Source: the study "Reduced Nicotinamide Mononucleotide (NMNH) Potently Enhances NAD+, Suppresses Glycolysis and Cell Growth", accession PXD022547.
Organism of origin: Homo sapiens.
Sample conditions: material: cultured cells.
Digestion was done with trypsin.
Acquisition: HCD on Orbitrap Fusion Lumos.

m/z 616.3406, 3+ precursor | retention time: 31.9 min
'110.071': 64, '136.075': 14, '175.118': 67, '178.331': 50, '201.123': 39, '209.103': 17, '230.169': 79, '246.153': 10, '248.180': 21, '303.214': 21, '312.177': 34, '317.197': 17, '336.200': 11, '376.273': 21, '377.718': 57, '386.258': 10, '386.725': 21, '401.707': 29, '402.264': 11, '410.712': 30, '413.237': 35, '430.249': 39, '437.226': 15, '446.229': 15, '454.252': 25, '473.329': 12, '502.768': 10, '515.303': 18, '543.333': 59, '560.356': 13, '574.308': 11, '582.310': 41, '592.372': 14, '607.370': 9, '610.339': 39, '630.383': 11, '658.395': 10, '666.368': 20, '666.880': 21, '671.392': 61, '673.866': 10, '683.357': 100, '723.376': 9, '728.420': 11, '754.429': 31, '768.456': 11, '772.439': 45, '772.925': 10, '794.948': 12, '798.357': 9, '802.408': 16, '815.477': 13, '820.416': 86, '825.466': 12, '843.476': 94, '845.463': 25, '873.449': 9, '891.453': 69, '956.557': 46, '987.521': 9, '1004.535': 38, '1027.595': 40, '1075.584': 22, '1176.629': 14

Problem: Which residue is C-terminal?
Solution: Arginine (R)

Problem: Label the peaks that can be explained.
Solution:
- 175.118: y1 +R
- 246.153: y2 +A
- 454.252: y4 +HA
- 582.310: y5 +Q
- 683.357: y6 +T
- 820.416: y7 +H
- 410.712: y7(2+)
- 891.453: y8 +A
- 446.229: y8(2+)
- 1004.535: y9 +L
- 502.768: y9(2+)
- 1075.584: y10 +A
- 1176.629: y11 +T
- 430.249: b2 +[TMT6plex]-AE
- 543.333: b3 +L
- 671.392: b4 +Q
- 772.439: b5 +T
- 843.476: b6 +A
- 956.557: b7 +L
- 1027.595: b8 +A
- 437.226: y4-NH3
- 802.408: y7-H2O
- 401.707: y7-H2O(2+)
- 873.449: y8-H2O
- 754.429: b5-H2O
- 825.466: b6-H2O
- 815.477: a6
- 610.339: precursor-H2O(3+)
- 209.103: int. AH
- 110.071: immonium H
- 230.169: whole tag

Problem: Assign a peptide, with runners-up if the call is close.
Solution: [TMT6plex]-AELQTALAHTQHAAR 0.99

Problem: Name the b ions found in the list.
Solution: b2, b3, b4, b5, b6, b7 and b8.

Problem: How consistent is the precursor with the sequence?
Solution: The error is -0.7 ppm, given a calculated m/z of 616.3410.